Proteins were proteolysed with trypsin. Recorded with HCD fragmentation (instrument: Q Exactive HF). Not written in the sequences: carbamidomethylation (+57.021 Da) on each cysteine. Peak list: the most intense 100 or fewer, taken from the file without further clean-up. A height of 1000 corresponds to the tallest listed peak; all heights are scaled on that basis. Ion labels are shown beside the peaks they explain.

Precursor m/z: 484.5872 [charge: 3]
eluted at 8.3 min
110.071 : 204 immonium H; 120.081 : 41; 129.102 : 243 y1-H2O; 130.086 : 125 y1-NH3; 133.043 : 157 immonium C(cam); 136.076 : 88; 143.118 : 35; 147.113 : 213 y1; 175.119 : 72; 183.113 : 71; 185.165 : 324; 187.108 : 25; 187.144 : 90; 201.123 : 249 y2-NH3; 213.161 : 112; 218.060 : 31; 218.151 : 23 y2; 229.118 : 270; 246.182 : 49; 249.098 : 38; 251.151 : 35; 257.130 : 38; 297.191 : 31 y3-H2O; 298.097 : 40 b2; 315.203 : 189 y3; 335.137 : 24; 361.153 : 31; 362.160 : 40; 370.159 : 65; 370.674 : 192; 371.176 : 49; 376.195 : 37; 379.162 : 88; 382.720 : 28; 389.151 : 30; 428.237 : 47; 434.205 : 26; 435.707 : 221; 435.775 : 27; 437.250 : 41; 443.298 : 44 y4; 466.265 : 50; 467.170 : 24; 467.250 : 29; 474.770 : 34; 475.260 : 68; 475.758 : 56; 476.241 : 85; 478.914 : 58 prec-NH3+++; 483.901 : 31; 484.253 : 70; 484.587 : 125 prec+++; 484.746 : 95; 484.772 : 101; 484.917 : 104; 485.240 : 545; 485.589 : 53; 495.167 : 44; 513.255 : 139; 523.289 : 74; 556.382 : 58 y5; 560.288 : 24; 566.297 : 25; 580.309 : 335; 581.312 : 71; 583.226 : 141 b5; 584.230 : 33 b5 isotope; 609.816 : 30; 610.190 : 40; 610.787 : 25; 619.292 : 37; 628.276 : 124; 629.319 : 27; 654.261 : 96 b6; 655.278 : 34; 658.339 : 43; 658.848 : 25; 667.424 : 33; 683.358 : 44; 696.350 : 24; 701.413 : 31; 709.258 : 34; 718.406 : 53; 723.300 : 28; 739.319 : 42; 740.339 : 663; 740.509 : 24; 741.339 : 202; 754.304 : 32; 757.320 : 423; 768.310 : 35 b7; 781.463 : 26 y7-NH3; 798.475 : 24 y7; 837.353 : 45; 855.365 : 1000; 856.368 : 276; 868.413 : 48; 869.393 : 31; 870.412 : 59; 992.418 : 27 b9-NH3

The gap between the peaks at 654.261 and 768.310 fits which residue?
Delta = 114.049; match: asparagine (N) (residue mass 114.043).

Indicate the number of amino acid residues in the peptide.
13 amino acid residues.

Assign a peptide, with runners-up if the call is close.
HCGLDANQLKPAK
How sure: 0.99
Not ruled out: n/a
Probable co-eluting peptide: IDCGGGYVK, charge 2, m/z 484.73; its peaks: b2 = 229.118, y2 = 246.182, b3 = 389.151, y4 = 466.265, y5 = 523.289, y6 = 580.309, y7 = 740.339, y8 = 855.365